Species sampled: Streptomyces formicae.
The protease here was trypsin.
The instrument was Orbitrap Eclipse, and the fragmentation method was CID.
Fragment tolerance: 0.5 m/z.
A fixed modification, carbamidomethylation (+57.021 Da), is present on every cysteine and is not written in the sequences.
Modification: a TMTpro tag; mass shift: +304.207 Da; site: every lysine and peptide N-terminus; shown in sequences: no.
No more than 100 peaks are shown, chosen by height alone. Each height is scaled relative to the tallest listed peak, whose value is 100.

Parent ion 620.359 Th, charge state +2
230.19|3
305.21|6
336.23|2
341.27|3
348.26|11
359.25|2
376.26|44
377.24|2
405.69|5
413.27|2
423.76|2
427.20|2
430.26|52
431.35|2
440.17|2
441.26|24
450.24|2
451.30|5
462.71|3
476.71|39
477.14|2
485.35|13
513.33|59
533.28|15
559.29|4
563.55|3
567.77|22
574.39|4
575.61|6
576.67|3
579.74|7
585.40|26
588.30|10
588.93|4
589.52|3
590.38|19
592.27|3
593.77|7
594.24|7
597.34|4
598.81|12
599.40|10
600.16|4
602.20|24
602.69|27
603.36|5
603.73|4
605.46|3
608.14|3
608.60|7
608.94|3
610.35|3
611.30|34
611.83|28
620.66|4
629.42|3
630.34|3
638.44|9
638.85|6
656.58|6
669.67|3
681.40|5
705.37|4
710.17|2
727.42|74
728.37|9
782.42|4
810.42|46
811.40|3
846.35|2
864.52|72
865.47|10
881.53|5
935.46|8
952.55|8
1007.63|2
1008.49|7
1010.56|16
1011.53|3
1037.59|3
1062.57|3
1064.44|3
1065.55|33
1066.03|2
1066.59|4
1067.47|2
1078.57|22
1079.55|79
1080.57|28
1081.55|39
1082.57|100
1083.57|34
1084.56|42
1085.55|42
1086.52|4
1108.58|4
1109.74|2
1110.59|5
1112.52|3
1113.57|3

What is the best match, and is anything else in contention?
AHPAEAALR [99%]

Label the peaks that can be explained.
a1 348.26, y3 359.25, b1 376.26, b1+i 377.24, y4-NH3 413.27, y4 430.26, y4+i 431.35, b6(2+) 441.26, b7(2+) 476.71, a2 485.35, b2 513.33, b8(2+) 533.28, y5 559.29, b3-H2O 592.27, b3 610.35, p-H2O(2+) 611.30, b4 681.40, y7 727.42, y7+i 728.37, a5 782.42, b5 810.42, b5+i 811.40, y8 864.52, y8+i 865.47, b6 881.53, b7 952.55, a8 1037.59, b8 1065.55